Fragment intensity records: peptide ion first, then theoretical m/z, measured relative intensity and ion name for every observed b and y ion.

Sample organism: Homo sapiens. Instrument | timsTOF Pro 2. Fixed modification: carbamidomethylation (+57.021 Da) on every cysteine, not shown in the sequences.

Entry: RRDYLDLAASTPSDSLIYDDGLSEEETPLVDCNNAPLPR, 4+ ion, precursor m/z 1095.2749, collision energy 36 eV
272.172 484 y2
334.198 628 y6(2+)
385.256 590 y3
482.309 999 y4
502.270 583 b8(2+)
528.748 764 y9(2+)
553.346 674 y5
578.282 734 y10(2+)
581.304 394 b10(2+)
631.828 628 b11(2+)
667.389 431 y6
683.351 636 y12(2+)
733.875 636 y13(2+)
781.432 689 y7
819.411 348 b6
824.900 333 b15(2+)
937.984 628 b17(2+)
1019.516 545 b18(2+)
1056.489 409 y9
1077.029 939 b19(2+)
1134.543 628 b20(2+)
1155.557 379 y10
1219.595 923 b22(2+)
1268.642 151 y11
1365.650 590 y24(2+)
1365.694 454 y12
1507.199 477 b27(2+)

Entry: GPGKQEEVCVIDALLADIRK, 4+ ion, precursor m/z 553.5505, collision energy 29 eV
413.209 198 b8(2+)
414.769 244 y7(2+)
416.298 287 y3
468.257 135 b5
507.801 215 y9(2+)
531.325 270 y4
542.758 296 b10(2+)
564.343 632 y10(2+)
597.299 195 b6
602.362 999 y5
613.877 365 y11(2+)
656.814 198 b12(2+)
692.332 261 b13(2+)
693.892 247 y12(2+)
715.446 273 y6
726.342 408 b7
825.410 149 b8
828.530 115 y7
899.567 112 y8
985.441 138 b9
1014.594 221 y9
1084.509 152 b10
1127.678 112 y10
1226.747 98 y11

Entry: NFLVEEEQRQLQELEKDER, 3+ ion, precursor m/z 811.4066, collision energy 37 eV
262.119 420 b2
304.162 533 y2
375.203 342 b3
419.188 307 y3
474.271 288 b4
523.759 276 y8(2+)
547.283 183 y4
580.301 373 y9(2+)
603.314 389 b5
637.312 43 b10(2+)
676.326 214 y5
722.381 323 y11(2+)
732.356 198 b6
757.884 377 b12(2+)
786.410 408 y12(2+)
789.410 109 y6
822.405 225 b13(2+)
850.932 369 y13(2+)
861.399 416 b7
915.453 404 y14(2+)
918.453 358 y7
979.974 898 y15(2+)
1029.509 999 y16(2+)
1046.511 214 y8
1065.029 198 b17(2+)
1086.051 389 y17(2+)
1159.595 233 y9
1273.617 225 b10

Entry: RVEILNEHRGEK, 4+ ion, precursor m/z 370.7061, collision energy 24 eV
256.177 500 b2
313.672 476 y5(2+)
333.177 384 y3
378.193 125 y6(2+)
385.219 773 b3
435.215 543 y7(2+)
489.278 451 y4
491.757 288 y8(2+)
498.303 999 b4
611.388 307 b5
626.337 692 y5
755.379 240 y6
869.422 336 y7
982.506 48 y8

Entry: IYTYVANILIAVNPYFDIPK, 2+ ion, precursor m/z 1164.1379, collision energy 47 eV
244.166 141 y2
378.202 276 b3
472.277 422 y4
541.266 211 b4
619.345 326 y5
640.334 562 b5
711.371 311 b6
782.408 181 y6
825.414 50 b7
879.461 196 y7
938.498 999 b8
993.504 447 y8
1051.582 281 b9
1092.572 281 y9
1163.609 477 y10
1164.666 181 b10
1235.703 125 b11
1276.694 397 y11
1334.772 241 b12
1389.778 331 y12
1545.868 100 b14

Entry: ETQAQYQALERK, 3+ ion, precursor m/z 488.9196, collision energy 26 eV
432.257 761 y3
454.253 679 y7(2+)
518.283 737 y8(2+)
545.341 581 y4
553.801 999 y9(2+)
616.378 450 y5
617.831 573 y10(2+)
659.823 647 b11(2+)
668.354 491 y11(2+)
721.315 745 b6
744.436 925 y6
907.500 655 y7
1035.558 106 y8

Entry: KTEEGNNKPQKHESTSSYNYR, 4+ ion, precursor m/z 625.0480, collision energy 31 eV
615.289 999 y4
622.271 818 y10(2+)
686.318 934 y11(2+)
702.321 830 y5
789.353 584 y6
798.874 986 y13(2+)
854.916 597 b15(2+)
890.400 532 y7
977.432 285 y8
1106.475 389 y9
1243.534 376 y10

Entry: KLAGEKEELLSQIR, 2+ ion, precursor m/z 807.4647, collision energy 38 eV
288.203 999 y2
416.262 228 y3
499.287 780 b5
503.294 342 y4
616.378 412 y5
627.382 622 b6
729.462 438 y6
756.425 421 b7
858.504 464 y7
885.468 386 b8
987.547 482 y8
998.552 403 b9
1111.636 596 b10
1115.642 464 y9
1301.706 438 y11